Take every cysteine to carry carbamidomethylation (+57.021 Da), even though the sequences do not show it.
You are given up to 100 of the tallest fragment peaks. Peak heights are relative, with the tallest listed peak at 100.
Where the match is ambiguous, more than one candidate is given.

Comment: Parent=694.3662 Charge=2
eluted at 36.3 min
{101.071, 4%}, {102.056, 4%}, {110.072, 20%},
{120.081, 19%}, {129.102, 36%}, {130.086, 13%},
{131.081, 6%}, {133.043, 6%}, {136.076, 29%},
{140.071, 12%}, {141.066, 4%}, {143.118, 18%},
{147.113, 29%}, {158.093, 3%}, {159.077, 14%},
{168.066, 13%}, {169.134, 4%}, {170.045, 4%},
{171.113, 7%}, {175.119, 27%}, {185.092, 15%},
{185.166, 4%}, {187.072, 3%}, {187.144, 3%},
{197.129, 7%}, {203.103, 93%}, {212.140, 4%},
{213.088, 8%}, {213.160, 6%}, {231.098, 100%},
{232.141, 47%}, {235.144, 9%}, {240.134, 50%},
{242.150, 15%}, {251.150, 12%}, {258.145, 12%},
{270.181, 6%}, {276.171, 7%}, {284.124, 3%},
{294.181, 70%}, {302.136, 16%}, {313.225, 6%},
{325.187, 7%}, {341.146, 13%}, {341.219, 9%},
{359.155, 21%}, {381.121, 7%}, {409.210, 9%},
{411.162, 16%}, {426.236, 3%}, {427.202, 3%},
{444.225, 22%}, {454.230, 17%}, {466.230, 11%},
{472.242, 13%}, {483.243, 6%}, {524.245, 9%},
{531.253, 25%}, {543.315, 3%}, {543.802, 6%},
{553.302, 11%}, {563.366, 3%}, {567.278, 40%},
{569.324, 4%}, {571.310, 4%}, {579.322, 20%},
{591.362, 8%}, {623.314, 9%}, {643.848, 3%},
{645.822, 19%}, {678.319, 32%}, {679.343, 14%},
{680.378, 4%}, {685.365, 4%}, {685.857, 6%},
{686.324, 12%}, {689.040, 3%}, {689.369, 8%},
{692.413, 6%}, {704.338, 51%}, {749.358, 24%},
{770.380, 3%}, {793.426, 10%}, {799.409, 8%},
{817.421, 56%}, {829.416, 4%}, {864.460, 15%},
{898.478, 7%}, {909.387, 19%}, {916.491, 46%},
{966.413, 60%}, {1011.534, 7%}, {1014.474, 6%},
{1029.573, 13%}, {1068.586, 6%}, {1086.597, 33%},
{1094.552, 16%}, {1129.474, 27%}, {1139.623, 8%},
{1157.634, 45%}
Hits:
1. TEAGLVLHTGDFK (confidence 0.99)
Mods: none; Elemental formula: C62H98N16O20; Calculated monoisotopic mass: 1386.7143 Da; Mass error: +2.5 ppm; Share of listed intensity explained: 62%; Bonds covered: 12 of 12; From protein: Ribonuclease J (rnj, Q0RDU7); Residues: 163-175; Measured neutral mass: 1386.718 Da
Marked peaks:
immonium E	102.06
immonium H	110.07
immonium F	120.08
y1-H2O	129.10
y1-NH3	130.09
int(TG-CO)	131.08
int(TG-H2O)	141.07
int(GL-CO)	143.12
y1	147.11
int(TG)	159.08
int(GL)	171.11
int(LV-CO)	185.17
a2	203.10
b2-H2O	213.09
int(LV)	213.16
b2	231.10
int(AGL)	242.15
int(LH)	251.15
int(GLV)	270.18
y2-H2O	276.17
b3-H2O	284.12
y2	294.18
b3	302.14
b4-H2O	341.15
int(AGLV)	341.22
b4	359.16
y3	409.21
int(HTGD)	411.16
b5-H2O	454.23
y4	466.23
b5	472.24
a6	543.32
y10^2	543.80
b6-H2O	553.30
y5	567.28
b6	571.31
y11^2	579.32
y12^2	643.85
precursor-H2O^2	685.37
precursor-NH3^2	685.86
y6-H2O	686.32
y6	704.34
y7-H2O	799.41
y7	817.42
y8-H2O	898.48
y8	916.49
y9	1029.57
y10-H2O	1068.59
y10	1086.60
b11	1094.55
y11-H2O	1139.62
y11	1157.63

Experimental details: The origin of the sample is Frankia alni ACN14a. Experimental condition: strain: ACN14a. The digesting enzyme was trypsin. Run on Q Exactive.